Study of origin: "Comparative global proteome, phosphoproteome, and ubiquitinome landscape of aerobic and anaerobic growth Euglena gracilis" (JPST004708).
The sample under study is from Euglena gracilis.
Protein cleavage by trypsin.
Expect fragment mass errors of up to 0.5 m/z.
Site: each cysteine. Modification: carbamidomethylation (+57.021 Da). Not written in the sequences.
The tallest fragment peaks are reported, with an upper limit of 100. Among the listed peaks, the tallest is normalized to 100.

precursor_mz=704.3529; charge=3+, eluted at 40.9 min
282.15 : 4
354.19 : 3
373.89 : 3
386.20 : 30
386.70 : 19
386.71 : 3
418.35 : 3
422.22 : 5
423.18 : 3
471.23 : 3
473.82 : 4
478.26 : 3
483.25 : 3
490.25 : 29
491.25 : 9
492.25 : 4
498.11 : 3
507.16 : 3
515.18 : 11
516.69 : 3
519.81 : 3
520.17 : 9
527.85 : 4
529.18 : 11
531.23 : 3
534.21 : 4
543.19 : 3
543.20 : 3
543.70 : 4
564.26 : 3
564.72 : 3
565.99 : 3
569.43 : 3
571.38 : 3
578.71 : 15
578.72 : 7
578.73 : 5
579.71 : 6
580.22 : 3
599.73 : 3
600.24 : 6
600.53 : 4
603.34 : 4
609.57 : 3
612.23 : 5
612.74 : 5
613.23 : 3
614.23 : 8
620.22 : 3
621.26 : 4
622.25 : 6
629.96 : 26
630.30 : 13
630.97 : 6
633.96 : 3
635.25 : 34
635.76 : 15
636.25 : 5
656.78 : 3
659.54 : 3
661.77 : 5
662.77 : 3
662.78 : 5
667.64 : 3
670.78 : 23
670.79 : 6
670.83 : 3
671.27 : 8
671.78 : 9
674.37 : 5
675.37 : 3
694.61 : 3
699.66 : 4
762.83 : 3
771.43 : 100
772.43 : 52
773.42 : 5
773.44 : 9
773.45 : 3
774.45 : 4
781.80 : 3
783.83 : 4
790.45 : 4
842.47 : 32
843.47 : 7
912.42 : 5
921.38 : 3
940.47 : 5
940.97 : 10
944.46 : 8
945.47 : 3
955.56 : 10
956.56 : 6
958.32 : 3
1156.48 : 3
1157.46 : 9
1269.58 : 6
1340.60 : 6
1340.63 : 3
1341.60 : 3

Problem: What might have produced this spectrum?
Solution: ACDGEGSHGSVVLAPALPAFR
P(correct): 0.99

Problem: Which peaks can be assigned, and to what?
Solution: 771.43 (y7) | 772.43 (y7 isotope) | 635.25 (b13 2+) | 842.47 (y8) | 490.25 (y4) | 670.78 (b14 2+) | 386.70 (y7 2+) | 578.71 (b12 2+) | 529.18 (b11 2+) | 515.18 (b5-H2O) | 940.97 (y19 2+) | 955.56 (y9) | 491.25 (y4 isotope) | 520.17 (b11-H2O 2+) | 843.47 (y8 isotope) | 1269.58 (b13) | 956.56 (y9 isotope) | 1340.60 (b14) | 674.37 (y6) | 603.34 (y5) | 527.85 (y10 2+) | 1156.48 (b12) | 958.32 (b10)

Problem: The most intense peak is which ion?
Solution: m/z 771.43 is identified as y7, representing the last 7 residues (PALPAFR), charge 1+.

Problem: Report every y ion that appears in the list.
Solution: y4, y5, y6, y7, y8, y9, y10 and y19.

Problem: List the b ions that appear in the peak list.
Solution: b10, b11, b12, b13 and b14.

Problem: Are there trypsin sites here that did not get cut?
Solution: None were missed.